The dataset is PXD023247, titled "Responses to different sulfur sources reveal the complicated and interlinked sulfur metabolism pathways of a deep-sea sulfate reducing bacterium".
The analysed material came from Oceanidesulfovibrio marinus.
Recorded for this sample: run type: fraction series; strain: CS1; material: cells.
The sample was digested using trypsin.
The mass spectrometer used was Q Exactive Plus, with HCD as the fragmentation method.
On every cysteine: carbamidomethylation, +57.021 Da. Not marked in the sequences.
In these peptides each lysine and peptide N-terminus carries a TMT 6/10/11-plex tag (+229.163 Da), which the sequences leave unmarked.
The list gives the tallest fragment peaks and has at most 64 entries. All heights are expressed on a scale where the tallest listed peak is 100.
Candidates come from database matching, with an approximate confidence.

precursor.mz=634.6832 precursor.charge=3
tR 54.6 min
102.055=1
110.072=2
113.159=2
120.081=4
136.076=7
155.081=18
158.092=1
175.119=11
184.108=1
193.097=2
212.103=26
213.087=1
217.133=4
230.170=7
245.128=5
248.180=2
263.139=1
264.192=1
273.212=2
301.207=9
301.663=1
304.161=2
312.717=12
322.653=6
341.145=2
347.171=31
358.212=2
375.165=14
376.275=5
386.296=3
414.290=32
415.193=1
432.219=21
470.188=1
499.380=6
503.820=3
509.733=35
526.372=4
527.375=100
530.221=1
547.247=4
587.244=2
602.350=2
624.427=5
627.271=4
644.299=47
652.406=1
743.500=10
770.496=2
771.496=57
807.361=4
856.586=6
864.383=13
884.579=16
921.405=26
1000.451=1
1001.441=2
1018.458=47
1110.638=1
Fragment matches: y1 +R = 175.119 | y2 +E = 304.161 | y3 +Q = 432.219 | y4 +D = 547.247 | y5 +P = 644.299 | y5 2+ = 322.653 | y6 +Y = 807.361 | y7 +G = 864.383 | y8 +G = 921.405 | y9 +P = 1018.458 | y9 2+ = 509.733 | b1 +A = 301.207 | b2 +L = 414.290 | b3 +I = 527.375 | b4 +P = 624.427 | b5 +F = 771.496 | b6 +L = 884.579 | y1-NH3 = 158.092 | y3-NH3 = 415.193 | y4-NH3 = 530.221 | y5-NH3 = 627.271 | y9-H2O = 1000.451 | a1 = 273.212 | a2 = 386.296 | a3 = 499.380 | a5 = 743.500 | a6 = 856.586 | internal-PG = 155.081 | internal-PGG = 212.103 | internal-PD = 213.087 | internal-PF-CO = 217.133 | internal-PF = 245.128 | internal-PDQ = 341.145 | internal-IPF = 358.212 | internal-PGGY = 375.165 | internal-PDQE = 470.188 | internal-PGGYPD = 587.244 | Imm-E = 102.055 | Imm-F = 120.081 | Imm-Y = 136.076 | tag ion = 230.170
Likeliest peptide: ALIPFLPGGYPDQER (high)
PTMs: only the fixed ones
Calculated monoisotopic mass: 1901.0250 Da
Share of listed intensity explained: 88%
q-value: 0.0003
Precursor neutral mass: 1901.028 Da
Order not shown by the fragments: none